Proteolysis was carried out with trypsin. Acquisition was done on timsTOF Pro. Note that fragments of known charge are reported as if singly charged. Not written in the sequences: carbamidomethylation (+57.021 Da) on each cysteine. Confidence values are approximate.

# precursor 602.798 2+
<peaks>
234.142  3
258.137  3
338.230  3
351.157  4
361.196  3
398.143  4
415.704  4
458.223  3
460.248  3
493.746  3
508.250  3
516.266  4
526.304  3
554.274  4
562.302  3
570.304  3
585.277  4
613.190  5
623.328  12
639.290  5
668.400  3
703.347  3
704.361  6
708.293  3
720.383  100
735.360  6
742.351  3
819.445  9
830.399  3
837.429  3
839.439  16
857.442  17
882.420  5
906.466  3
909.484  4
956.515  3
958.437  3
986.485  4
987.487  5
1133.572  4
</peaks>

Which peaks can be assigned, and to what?
623.328	y5
720.383	y6 +P
857.442	y7 +H
986.485	y8 +E
493.746	y8²⁺
639.290	b6

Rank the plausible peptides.
AFEHPGFIMR [very strong, 99%]